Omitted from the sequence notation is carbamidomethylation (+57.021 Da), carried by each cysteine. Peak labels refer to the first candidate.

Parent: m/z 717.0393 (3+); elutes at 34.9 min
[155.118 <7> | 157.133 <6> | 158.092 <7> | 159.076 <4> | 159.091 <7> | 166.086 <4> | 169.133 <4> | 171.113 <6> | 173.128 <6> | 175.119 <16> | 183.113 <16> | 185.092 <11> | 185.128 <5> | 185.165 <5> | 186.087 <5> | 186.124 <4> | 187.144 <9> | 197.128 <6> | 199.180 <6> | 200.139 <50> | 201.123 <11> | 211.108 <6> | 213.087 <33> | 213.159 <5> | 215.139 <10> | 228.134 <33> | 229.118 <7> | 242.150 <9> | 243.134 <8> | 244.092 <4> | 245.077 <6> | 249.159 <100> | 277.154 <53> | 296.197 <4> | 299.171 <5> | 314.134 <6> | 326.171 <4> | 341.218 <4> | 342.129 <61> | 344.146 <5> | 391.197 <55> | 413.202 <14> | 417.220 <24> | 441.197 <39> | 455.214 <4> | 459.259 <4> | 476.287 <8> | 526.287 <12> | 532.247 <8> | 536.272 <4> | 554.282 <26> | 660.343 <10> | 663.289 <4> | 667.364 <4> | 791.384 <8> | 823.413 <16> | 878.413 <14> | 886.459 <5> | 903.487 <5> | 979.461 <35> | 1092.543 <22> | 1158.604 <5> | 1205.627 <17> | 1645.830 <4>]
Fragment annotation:
y1: 175.119
y3: 417.220
y4: 532.247
y5: 660.343
y6: 791.384
y7: 878.413
y8: 979.461
y9: 1092.543
y10: 1205.627
y14: 1645.830
y14(2+): 823.413
b2: 277.154
b3: 391.197
y1-NH3: 158.092
a2: 249.159
int PD-CO: 185.092
int VL-CO: 185.165
int IT-CO: 187.144
int IT-H2O: 197.128
int LN-CO: 200.139
int EV-CO: 201.123
int EV-H2O: 211.108
int PD: 213.087
int VL: 213.159
int IT: 215.139
int LN: 228.134
int EV: 229.118
int DE: 245.077
int IPD: 326.171
int LNI: 341.218
int PDE: 342.129
int DEV: 344.146
int PDEV: 441.197
int IPDE: 455.214
int PDEVL: 554.282
int PDEVLI: 667.364
Ranked matches:
  YLNIPDEVLITSMKDNQR [high, 99%]
PTMs: none
Precursor error: +3.5 ppm
Explained intensity: 81%
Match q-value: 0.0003
Precursor neutral mass: 2148.096 Da

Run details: Protein cleavage by trypsin. The mass spectrometer used was Q Exactive, with HCD as the fragmentation method.